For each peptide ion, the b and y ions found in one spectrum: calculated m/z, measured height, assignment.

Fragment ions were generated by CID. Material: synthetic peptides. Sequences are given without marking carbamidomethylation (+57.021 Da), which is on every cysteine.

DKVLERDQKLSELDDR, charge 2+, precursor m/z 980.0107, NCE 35
290.1459;100 = y2
405.1729;10 = y3
518.2569;50 = y4
585.3243;20 = b5
687.8522;100 = y11++
734.3315;40 = y6
741.4254;90 = b6
752.3735;20 = y12++
808.9156;20 = y13++
835.4414;20 = b14++
847.4156;40 = y7
856.4523;280 = b7
858.4498;30 = y14++
892.9549;50 = b15++
922.4973;1000 = y15++
1103.5691;200 = y9
1112.6058;30 = b9
1218.5961;70 = y10
1225.6899;20 = b10
1374.6971;20 = y11
1441.7645;70 = b12
1554.8486;100 = b13
1669.8755;450 = b14
1784.9025;270 = b15

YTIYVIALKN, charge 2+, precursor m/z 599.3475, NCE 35
261.1557;140 = y2
265.1183;70 = b2
374.2398;70 = y3
378.2024;30 = b3
445.2769;160 = y4
467.2920;40 = y8++
517.8159;20 = y9++
533.3208;380 = b9++
541.2657;150 = b4
558.3610;200 = y5
640.3341;200 = b5
657.4294;100 = y6
753.4182;620 = b6
820.4927;190 = y7
824.4553;150 = b7
933.5768;210 = y8
937.5393;760 = b8
1065.6343;1000 = b9

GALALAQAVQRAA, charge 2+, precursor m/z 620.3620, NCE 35
313.1870;10 = b4
317.1932;60 = y3
426.2711;20 = b5
445.2518;50 = y4
497.3082;30 = b6
499.7907;10 = y10++
540.3196;1000 = b11++
544.3202;40 = y5
556.3328;20 = y11++
575.8382;470 = b12++
591.8513;40 = y12++
696.4039;30 = b8
743.4158;30 = y7
795.4723;50 = b9
814.4530;20 = y8
923.5309;70 = b10
927.5370;20 = y9
1079.6320;20 = b11

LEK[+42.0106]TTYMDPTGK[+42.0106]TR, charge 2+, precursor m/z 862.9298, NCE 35
276.1666;50 = y2
408.7141;10 = y7++
413.2395;170 = b3
446.2722;40 = y3
503.2936;100 = y4
514.2872;110 = b4
555.7661;10 = y9++
561.2628;20 = b9++
604.3413;40 = y5
615.3348;90 = b5
640.2974;50 = b11++
656.8137;50 = y11++
701.3940;1000 = y6
725.3502;20 = b12++
741.8665;440 = y12++
778.3981;190 = b6
806.3878;40 = y13++
816.4210;780 = y7
909.4387;160 = b7
947.4615;780 = y8
1024.4656;470 = b8
1110.5248;530 = y9
1121.5183;10 = b9
1211.5725;420 = y10
1222.5660;50 = b10
1279.5875;30 = b11
1312.6201;370 = y11
1449.6930;140 = b12
1482.7257;20 = y12
1550.7407;40 = b13

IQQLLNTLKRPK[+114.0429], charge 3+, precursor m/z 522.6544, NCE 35
242.1499;140 = b2
358.2085;10 = y2
370.2085;30 = b3
428.7718;10 = y6++
483.2926;10 = b4
485.7932;30 = y7++
514.3096;20 = y3
542.3353;100 = y8++
598.8773;150 = y9++
642.4045;10 = y4
662.9066;1000 = y10++
726.9359;210 = y11++

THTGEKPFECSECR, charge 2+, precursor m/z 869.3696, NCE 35
335.1496;90 = y2
340.1616;50 = b3
397.1830;20 = b4
464.1922;20 = y3
526.2256;140 = b5
551.2242;30 = y4
606.7604;40 = y9++
637.7772;20 = b11++
654.3206;180 = b6
699.7925;30 = y11++
711.2549;110 = y5
750.3163;350 = y12++
751.3734;10 = b7
818.8458;70 = y13++
840.2975;70 = y6
898.4418;30 = b8
987.3659;30 = y7
1027.4844;60 = b9
1084.4187;1000 = y8
1187.5150;20 = b10
1212.5135;220 = y9
1341.5562;40 = y10
1398.5776;190 = y11
1403.5896;100 = b12
1499.6254;130 = y12
1563.6202;10 = b13

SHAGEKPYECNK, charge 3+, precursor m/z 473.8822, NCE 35
225.0982;370 = b2
261.1557;20 = y2
296.1353;110 = b3
353.1568;10 = b4
354.1772;30 = b7++
405.6762;310 = y6++
421.1864;40 = y3
435.7089;20 = b8++
482.1994;70 = b5
500.2302;20 = b9++
534.2449;20 = y8++
550.2290;50 = y4
562.7557;400 = y9++
580.2455;20 = b10++
598.2742;1000 = y10++
610.2944;60 = b6
637.2670;50 = b11++
713.2923;50 = y5
810.3451;180 = y6

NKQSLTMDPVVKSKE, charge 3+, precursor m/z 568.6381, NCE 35
243.1452;40 = b2
276.1554;10 = y2
295.6790;20 = y5++
336.6874;20 = b6++
345.2133;10 = y6++
363.1874;40 = y3
371.2037;50 = b3
393.7396;1000 = y7++
451.2531;70 = y8++
458.2358;20 = b4
459.7211;60 = b8++
491.2824;90 = y4
508.2475;20 = b9++
516.7733;40 = y9++
557.7817;60 = b10++
590.3508;180 = y5
607.3159;10 = b11++
623.8392;50 = y11++
667.3552;210 = y12++
671.3634;10 = b12++
672.3675;70 = b6
689.4192;70 = y6
714.8794;60 = b13++
731.3845;280 = y13++
778.9269;220 = b14++
786.4720;290 = y7
795.4320;10 = y14++
803.4080;40 = b7
901.4989;130 = y8
918.4349;290 = b8
1032.5394;10 = y9

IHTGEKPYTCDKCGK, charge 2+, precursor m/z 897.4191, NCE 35
251.1503;30 = b2
352.1979;110 = b3
364.1649;210 = y3
409.2194;20 = b4
492.2599;230 = y4
538.2620;150 = b5
594.2793;20 = b10++
607.2868;50 = y5
628.7917;20 = y10++
651.7928;10 = b11++
666.3569;350 = b6
715.8403;60 = b12++
721.8238;40 = y12++
763.4097;200 = b7
767.3174;60 = y6
772.3476;420 = y13++
795.8556;130 = b13++
824.3663;190 = b14++
840.8771;310 = y14++
868.3652;140 = y7
926.4730;90 = b8
1027.5208;70 = b9
1031.4285;30 = y8
1128.4812;1000 = y9
1187.5514;20 = b10
1256.5762;180 = y10
1302.5784;350 = b11
1430.6732;130 = b12
1442.6403;210 = y12
1543.6880;310 = y13

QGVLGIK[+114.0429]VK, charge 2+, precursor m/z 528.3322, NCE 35
186.0873;40 = b2
246.1812;130 = y2
285.1557;410 = b3
301.2052;10 = y4++
329.7159;30 = y5++
386.2580;220 = y6++
398.2398;150 = b4
405.7452;30 = b7++
435.7922;170 = y7++
455.2613;130 = b5
464.3029;110 = y8++
488.3191;1000 = y3
568.3453;100 = b6
601.4032;260 = y4
658.4246;930 = y5
771.5087;530 = y6
810.4832;70 = b7
870.5771;70 = y7
909.5516;180 = b8
927.5986;60 = y8